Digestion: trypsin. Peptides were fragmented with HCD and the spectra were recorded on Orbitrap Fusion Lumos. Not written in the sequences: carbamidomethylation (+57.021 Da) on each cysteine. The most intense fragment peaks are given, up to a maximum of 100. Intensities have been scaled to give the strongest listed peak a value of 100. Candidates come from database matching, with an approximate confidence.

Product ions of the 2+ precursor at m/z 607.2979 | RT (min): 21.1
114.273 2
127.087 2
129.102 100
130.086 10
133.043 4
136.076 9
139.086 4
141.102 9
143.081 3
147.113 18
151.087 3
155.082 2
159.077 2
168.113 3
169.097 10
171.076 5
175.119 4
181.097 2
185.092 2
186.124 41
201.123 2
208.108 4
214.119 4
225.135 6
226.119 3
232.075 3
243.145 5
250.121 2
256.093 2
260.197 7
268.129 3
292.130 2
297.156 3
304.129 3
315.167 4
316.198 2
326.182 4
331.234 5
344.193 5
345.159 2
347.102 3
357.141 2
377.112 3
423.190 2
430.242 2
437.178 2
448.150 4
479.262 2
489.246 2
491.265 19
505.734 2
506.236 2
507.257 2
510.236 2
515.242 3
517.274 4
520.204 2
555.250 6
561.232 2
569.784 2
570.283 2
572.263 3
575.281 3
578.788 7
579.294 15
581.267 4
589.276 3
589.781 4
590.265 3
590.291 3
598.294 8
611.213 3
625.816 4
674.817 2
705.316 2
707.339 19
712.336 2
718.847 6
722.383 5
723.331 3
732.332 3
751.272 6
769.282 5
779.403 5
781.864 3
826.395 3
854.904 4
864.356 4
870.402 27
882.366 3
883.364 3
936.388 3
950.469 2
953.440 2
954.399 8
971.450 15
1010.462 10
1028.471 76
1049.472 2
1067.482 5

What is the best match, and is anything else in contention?
GKGTYTDCAIK (prob. 99%)

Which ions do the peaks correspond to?
129.102 -> y1-H2O; 130.086 -> y1-NH3; 133.043 -> imm(C(cam)); 136.076 -> imm(Y); 147.113 -> y1; 159.077 -> int(GT); 168.113 -> b2-H2O; 169.097 -> b2-NH3; 186.124 -> b2; 225.135 -> b3-H2O; 226.119 -> b3-NH3; 232.075 -> int(CA); 243.145 -> b3; 260.197 -> y2; 316.198 -> a4; 326.182 -> b4-H2O; 331.234 -> y3; 344.193 -> b4; 345.159 -> int(CAI); 347.102 -> int(DCA); 377.112 -> int(TDC); 423.190 -> int(GTYT); 448.150 -> int(TDCA); 479.262 -> a5; 489.246 -> b5-H2O; 491.265 -> y4; 505.734 -> y9-H2O++; 506.236 -> y9-H2O++ iso1; 507.257 -> b5; 569.784 -> y10-H2O++; 570.283 -> y10-H2O++ iso1; 578.788 -> y10++; 590.291 -> b6-H2O; 598.294 -> precursor-H2O++; 705.316 -> b7-H2O; 707.339 -> y6; 723.331 -> b7; 870.402 -> y7; 883.364 -> b8; 936.388 -> b9-H2O; 953.440 -> y8-H2O; 954.399 -> b9; 971.450 -> y8; 1010.462 -> y9-H2O; 1028.471 -> y9; 1049.472 -> b10-H2O; 1067.482 -> b10

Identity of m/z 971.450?
What appears at m/z 971.450 is y8, namely the last 8 residues (TYTDCAIK), charge 1+.

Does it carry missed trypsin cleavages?
Yes, 1; the enzyme did not cut after K2.